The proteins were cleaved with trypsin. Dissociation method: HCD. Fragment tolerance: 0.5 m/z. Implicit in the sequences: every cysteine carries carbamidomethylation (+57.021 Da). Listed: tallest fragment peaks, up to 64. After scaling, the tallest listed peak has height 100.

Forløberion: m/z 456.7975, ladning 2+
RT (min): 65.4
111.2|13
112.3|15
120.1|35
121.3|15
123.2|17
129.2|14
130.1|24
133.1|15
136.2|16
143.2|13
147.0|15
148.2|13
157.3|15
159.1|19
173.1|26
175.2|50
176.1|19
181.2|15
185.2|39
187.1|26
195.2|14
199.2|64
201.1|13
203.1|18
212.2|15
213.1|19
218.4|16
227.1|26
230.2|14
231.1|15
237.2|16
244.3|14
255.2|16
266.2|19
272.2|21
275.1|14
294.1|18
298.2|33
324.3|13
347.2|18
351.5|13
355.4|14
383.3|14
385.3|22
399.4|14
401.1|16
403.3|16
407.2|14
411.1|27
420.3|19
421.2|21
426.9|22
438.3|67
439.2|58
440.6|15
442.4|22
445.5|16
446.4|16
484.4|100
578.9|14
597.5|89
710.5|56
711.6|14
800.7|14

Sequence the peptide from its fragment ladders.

Taking the precursor at m/z 456.7975 with its charge of 2+, we get a neutral mass of 911.580 Da.

Beginning at water plus a proton (19.018), read the y ions from the C-terminus:
y2 272.2: +253.2 = a gap, perhaps P + R
y3 385.3: +113.1 = L/I
y4 484.4: +99.1 = V
y5 597.5: +113.1 = L/I
y6 710.5: +113.0 = L/I
From the last y ion to the whole peptide (MH+): 202.1 = a gap, perhaps A + M, or D + S, or T + T

Putting the steps together: <gap 202.1>LLVL<gap 253.2>. This is not a full sequence. Leu and Ile weigh the same, so both are written L.

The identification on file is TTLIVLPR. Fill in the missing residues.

TT accounts for the 202.1 gap (calc. 202.095).
PR accounts for the 253.2 gap (calc. 253.154).
The peptide's calculated mass is 911.580 Da.

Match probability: 99%
Identified fragments: 484.4 (y4), 597.5 (y5), 710.5 (y6), 175.2 (y1 or a2), 185.2 (b2-H2O), 298.2 (b3-H2O), 385.3 (y3), 272.2 (y2), 203.1 (b2), 255.2 (y2-NH3), 711.6 (y6+i)